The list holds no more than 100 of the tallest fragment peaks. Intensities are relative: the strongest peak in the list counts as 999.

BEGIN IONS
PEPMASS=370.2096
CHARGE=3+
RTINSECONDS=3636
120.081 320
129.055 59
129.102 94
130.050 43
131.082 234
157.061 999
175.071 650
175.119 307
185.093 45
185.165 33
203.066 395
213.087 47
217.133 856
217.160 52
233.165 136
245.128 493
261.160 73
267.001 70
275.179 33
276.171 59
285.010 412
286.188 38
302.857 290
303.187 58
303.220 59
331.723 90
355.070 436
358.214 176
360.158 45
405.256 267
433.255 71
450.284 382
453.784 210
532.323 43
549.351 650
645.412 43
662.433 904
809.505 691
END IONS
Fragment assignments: 175.119 -> y1, 303.220 -> y2, 450.284 -> y3, 549.351 -> y4, 275.179 -> y4 2+, 662.433 -> y5, 331.723 -> y5 2+, 809.505 -> y6, 405.256 -> y6 2+, 453.784 -> y7 2+, 302.857 -> y7 3+, 203.066 -> b2, 286.188 -> y2-NH3, 433.255 -> y3-NH3, 217.133 -> y3-NH3 2+, 532.323 -> y4-NH3, 645.412 -> y5-NH3, 175.071 -> a2, 185.093 -> DP-CO internal, 213.087 -> DP internal, 233.165 -> FL-CO internal, 245.128 -> PF internal, 261.160 -> FL internal, 276.171 -> FK internal, 358.214 -> PFL internal, 360.158 -> DPF internal, 120.081 -> immonium F
Call: SDPFLVFKR [0.99]
Modified residues: none
Formula: C53H81N13O13
Calculated monoisotopic mass: 1107.6077 Da
Matched intensity: 75%
Bonds covered: 7 of 8
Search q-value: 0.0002
Order taken from the database: S1-D2

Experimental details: For digestion, trypsin was used. Data acquired on Q Exactive HF.